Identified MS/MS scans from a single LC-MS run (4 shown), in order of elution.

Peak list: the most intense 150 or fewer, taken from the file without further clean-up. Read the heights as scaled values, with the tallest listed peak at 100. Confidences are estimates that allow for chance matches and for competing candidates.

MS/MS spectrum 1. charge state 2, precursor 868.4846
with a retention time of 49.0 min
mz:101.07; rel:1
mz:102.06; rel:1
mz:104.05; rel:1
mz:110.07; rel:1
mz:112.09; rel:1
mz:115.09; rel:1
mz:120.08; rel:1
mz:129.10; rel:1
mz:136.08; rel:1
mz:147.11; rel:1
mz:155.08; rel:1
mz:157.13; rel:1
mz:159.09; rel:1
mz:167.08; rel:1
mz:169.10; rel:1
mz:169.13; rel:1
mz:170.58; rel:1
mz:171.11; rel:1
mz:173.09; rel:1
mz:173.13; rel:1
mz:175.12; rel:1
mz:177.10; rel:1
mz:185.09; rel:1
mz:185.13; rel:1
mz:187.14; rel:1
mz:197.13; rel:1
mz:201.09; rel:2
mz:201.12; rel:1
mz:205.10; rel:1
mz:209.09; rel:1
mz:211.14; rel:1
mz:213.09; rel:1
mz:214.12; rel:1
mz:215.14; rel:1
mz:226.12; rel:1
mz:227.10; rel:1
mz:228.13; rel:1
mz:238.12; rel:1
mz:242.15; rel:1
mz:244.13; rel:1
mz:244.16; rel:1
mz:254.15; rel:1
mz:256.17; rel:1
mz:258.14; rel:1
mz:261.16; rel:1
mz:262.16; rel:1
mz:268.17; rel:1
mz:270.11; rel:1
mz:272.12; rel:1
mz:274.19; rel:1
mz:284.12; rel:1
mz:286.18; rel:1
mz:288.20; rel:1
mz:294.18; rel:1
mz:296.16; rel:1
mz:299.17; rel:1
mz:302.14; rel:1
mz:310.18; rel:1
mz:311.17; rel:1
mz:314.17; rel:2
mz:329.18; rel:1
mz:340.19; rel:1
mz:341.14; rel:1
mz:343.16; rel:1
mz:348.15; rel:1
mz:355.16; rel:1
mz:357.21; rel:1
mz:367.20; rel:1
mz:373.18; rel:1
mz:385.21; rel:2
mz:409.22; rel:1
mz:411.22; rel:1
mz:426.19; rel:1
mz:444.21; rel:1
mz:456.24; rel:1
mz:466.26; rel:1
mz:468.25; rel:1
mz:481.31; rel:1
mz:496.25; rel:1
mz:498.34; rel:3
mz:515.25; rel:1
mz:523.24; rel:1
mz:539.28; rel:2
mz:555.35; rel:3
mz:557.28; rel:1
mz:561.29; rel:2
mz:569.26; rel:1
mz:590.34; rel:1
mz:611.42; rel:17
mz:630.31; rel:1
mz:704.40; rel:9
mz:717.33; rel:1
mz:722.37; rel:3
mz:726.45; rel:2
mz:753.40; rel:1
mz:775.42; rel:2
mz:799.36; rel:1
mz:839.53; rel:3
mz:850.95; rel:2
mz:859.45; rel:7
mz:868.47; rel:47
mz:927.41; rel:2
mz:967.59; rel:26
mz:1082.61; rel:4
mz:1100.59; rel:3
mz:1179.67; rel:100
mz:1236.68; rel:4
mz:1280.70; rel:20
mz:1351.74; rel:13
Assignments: 102.06 (a1+); 112.09 (imm. R-NH3); 157.13 (int AL-CO); 173.09 (a2+); 175.12 (y1+); 185.09 (int PD-CO); 185.13 (int AL); 201.09 (b2+); 211.14 (int LP); 213.09 (int PD); 226.12 (int AAT-H2O); 242.15 (int GAL); 244.13 (int AAT); 256.17 (int ALA); 270.11 (int PDG); 286.18 (a3+); 288.20 (y2+); 296.16 (b3-H2O+); 314.17 (b3+); 341.14 (int PDGA); 357.21 (a4+); 367.20 (b4-H2O+); 385.21 (b4+); 456.24 (b5+); 481.31 (y4-NH3+); 498.34 (y4+); 539.28 (b6-H2O+); 569.26 (int PDGALD); 590.34 (y11++); 611.42 (y5+); 726.45 (y6+); 839.53 (y7+); 967.59 (y9+); 1082.61 (y10+); 1179.67 (y11+); 1351.74 (y13+)
Sequences that fit:
  EALAATPDGALDLPLIR - confident, 98%
Modifications: none | Share of listed intensity explained: 59% | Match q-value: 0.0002 | Source protein: UTP--glucose-1-phosphate uridylyltransferase (PPAR00522_LOCUS8569, A0A7S0UYF8) | Stretches of unproven order: E1-A2, G9-A10, P14-L15

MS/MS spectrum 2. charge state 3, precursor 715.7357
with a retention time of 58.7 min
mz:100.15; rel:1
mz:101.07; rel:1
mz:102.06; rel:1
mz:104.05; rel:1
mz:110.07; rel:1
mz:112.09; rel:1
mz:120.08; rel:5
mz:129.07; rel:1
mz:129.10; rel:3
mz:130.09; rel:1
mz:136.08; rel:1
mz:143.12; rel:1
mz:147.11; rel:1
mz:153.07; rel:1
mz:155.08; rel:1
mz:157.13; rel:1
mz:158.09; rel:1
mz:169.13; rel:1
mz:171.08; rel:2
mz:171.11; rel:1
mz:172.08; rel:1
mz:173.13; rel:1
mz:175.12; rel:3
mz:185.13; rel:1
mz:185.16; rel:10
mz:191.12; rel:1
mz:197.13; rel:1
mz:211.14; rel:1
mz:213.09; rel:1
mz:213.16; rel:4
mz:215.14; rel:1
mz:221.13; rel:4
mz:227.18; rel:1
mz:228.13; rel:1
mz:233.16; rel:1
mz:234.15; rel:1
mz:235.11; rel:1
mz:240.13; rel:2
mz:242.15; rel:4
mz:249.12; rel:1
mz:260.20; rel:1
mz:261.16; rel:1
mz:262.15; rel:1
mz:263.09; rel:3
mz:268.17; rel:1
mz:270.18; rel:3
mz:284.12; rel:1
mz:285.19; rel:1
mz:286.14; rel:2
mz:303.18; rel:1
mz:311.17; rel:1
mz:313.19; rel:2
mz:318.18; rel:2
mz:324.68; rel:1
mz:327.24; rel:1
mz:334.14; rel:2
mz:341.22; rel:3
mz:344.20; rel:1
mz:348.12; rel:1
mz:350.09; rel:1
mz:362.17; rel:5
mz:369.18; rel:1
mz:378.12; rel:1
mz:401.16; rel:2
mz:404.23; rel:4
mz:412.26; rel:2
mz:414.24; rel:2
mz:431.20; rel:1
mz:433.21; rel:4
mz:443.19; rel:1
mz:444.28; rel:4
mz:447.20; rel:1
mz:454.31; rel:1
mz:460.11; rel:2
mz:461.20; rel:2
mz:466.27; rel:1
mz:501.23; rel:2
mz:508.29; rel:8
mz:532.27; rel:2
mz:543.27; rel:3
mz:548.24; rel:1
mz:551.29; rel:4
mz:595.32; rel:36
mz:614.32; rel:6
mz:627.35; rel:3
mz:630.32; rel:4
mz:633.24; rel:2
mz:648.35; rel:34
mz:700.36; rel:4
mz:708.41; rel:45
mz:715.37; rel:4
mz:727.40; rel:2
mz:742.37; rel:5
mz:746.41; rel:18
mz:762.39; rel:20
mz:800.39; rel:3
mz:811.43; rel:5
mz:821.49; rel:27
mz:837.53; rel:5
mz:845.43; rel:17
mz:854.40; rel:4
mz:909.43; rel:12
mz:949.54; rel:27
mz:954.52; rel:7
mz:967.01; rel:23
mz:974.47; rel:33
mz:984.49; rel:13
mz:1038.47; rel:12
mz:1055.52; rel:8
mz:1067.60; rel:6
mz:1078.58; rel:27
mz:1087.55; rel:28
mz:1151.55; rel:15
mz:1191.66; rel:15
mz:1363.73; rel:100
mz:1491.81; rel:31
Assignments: 101.07 (imm. Q); 102.06 (imm. E); 112.09 (imm. R-NH3); 120.08 (imm. F); 129.07 (int GA); 143.12 (int IG-CO); 157.13 (int AL-CO); 158.09 (y1-NH3+); 171.11 (int IG); 175.12 (y1+); 185.13 (int AL); 185.16 (a2+); 213.16 (b2+); 227.18 (int LL); 235.11 (int SF); 242.15 (int QL); 262.15 (y2+); 270.18 (b3+); 313.19 (int GALA); 341.22 (b4+); 344.20 (y3-NH3+); 414.24 (int KGDI); 454.31 (b5+); 466.27 (y8-H2O++); 508.29 (y4+); 595.32 (y5+); 708.41 (y6+); 746.41 (y13++); 821.49 (y7+); 949.54 (y8+); 954.52 (b10+); 967.01 (y18++); 1067.60 (b11+); 1078.58 (y9+); 1191.66 (y10+); 1363.73 (y12+); 1491.81 (y13+)
Sequences that fit:
  VIGALAEKGDIEQLLSFVSR - confident, 99%
Modifications: none | Share of listed intensity explained: 56% | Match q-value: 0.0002 | Source protein: Clathrin heavy chain (PPAR00522_LOCUS12783, A0A7S0V4E8) | Stretches of unproven order: V1-I2, A6-E7, G9-D10, F17-V18
Looks chimeric with: VFDAVDMTLLEM[+15.9949]NPFTQR [z=3] - 303.18 (y2+); 362.17 (b3+); 404.23 (y3+); 433.21 (b4+); 551.29 (y4+); 648.35 (y5+); 762.39 (y6+); 909.43 (y7+); 1038.47 (y8+); 1151.55 (y9+)

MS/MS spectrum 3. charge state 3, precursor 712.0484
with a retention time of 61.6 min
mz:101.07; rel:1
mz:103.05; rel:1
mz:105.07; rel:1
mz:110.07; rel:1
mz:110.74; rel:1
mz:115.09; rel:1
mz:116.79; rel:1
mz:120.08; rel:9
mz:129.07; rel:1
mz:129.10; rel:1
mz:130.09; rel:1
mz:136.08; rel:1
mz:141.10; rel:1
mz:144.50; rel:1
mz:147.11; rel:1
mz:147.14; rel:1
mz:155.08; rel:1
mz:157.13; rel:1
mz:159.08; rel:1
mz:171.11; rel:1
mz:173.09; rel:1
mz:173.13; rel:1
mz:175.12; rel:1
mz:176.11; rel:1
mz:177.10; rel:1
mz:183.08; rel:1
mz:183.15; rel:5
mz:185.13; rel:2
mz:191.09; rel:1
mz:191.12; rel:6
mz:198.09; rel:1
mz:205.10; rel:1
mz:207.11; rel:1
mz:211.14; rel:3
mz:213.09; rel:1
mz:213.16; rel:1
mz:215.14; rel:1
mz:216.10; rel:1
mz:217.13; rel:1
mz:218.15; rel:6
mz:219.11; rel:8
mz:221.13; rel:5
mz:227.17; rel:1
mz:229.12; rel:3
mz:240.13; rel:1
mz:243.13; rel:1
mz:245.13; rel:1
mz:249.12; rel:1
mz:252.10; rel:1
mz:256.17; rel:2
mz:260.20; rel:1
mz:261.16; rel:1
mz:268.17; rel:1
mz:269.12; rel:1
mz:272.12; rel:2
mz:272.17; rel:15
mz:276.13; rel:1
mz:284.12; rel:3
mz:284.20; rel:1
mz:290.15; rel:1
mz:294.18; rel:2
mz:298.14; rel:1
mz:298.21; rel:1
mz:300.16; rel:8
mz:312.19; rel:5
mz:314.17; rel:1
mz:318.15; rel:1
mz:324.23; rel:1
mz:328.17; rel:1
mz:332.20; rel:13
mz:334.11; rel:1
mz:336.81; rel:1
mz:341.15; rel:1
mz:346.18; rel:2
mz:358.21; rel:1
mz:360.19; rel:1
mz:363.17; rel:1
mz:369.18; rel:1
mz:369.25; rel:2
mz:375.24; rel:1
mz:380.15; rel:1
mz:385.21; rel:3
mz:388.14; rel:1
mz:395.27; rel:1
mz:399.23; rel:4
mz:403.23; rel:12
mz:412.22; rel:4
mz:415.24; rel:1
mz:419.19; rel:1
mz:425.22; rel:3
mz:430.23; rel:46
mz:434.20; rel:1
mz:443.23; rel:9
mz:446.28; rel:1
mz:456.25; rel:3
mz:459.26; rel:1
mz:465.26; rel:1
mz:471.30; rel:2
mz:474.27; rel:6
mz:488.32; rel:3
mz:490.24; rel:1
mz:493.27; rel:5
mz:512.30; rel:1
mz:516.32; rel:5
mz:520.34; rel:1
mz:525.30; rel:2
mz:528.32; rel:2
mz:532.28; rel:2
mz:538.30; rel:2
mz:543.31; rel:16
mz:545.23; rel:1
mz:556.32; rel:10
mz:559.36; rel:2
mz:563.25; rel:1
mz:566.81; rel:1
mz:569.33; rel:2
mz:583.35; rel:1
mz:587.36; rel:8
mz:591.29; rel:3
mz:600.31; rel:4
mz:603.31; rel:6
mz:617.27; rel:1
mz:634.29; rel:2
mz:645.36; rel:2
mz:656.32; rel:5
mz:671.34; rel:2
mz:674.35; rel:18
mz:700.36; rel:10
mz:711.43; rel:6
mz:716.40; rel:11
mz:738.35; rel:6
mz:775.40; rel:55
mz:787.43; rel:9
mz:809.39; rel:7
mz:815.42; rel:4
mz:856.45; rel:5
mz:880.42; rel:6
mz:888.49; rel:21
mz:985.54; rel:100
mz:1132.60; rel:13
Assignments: 101.07 (imm. Q); 120.08 (imm. F); 129.10 (y1-H2O+); 130.09 (y1-NH3+); 147.11 (y1+); 157.13 (int LA-CO); 159.08 (int AS); 183.15 (int PI-CO); 185.13 (int LA); 191.12 (a2+); 198.09 (int SQ-H2O); 211.14 (int PI); 213.09 (int PD); 215.14 (int IT); 216.10 (int SQ); 217.13 (int FP-CO); 218.15 (y2+); 219.11 (b2+); 245.13 (int FP); 256.17 (int ALA); 261.16 (int FL); 272.12 (int AEA); 276.13 (int QF); 284.12 (int PDA); 294.18 (int PIT-H2O); 298.21 (int LAL); 312.19 (int PIT); 314.17 (int LAE); 328.17 (int ITM-H2O); 332.20 (b3+); 346.18 (int ITM); 358.21 (int FPI); 363.17 (int SQF); 369.25 (int LALA); 375.24 (a4+); 385.21 (int ALAE); 403.23 (b4+); 412.22 (y4-H2O+); 430.23 (y4+); 434.20 (int ASQF); 443.23 (int PITM); 459.26 (int FPIT); 488.32 (a5+); 493.27 (y9++); 516.32 (b5+); 525.30 (y5-H2O+); 543.31 (y5+); 556.32 (int PITML); 559.36 (a6+); 566.81 (y10++); 587.36 (b6+); 674.35 (y6+); 716.40 (b7+); 775.40 (y7+); 787.43 (b8+); 888.49 (y8+); 985.54 (y9+); 1132.60 (y10+)
Sequences that fit:
  AFLALAEASQFPITMLPDAK - confident, 99%
Modifications: none | Share of listed intensity explained: 74% | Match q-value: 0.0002 | Source protein: pyruvate decarboxylase (PPAR00522_LOCUS19080, A0A7S0VED7) | Stretches of unproven order: A1-F2, S9-Q10, P17-D18
Looks chimeric with: DLAVIAINSADTAAAFGFDPR [z=3] - 175.12 (y1+); 229.12 (b2+); 272.17 (y2+); 300.16 (b3+); 399.23 (b4+); 583.35 (b6+); 591.29 (y5+); 738.35 (y6+); 809.39 (y7+)

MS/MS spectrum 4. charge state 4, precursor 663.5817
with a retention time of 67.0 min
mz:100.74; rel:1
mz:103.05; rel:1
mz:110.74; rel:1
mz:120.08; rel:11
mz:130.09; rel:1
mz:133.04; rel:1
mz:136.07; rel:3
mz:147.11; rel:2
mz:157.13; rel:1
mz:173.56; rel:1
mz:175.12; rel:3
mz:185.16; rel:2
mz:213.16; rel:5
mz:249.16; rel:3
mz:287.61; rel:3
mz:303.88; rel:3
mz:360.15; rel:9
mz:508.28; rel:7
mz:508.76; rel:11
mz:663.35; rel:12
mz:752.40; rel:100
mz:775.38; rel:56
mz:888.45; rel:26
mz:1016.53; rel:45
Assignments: 120.08 (imm. F); 130.09 (y1-NH3+); 133.04 (imm. C(cam)); 147.11 (y1+); 360.15 (int PFD); 508.28 (y4+); 752.40 (y6+); 775.38 (b8+); 888.45 (b9+); 1016.53 (b11+)
Sequences that fit:
  VPVM[+15.9949]GGAFIAGFFASAC[+57.0215]SLPFDFVK - fairly confident, 90%
Modifications: oxidation on M4 and carbamidomethylation on C17 | Share of listed intensity explained: 84% | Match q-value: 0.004 | Source protein: Uncharacterized protein (PPAR00522_LOCUS8147, A0A6U0UXS4) | Stretches of unproven order: V1-F8, A10-G11, F12-L19, P20-F21, D22-V24

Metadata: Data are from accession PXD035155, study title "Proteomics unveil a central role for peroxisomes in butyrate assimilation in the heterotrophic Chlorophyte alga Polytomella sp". The sample was sourced from Polytomella sp. SAG 198.80. Conditions of this sample: strain: SAG 198.80; material: cells; medium: HBP medium with butyrate (1 gC/L); time: exponential growth phase. Proteolysis: trypsin. The peptides were measured on Q Exactive HF.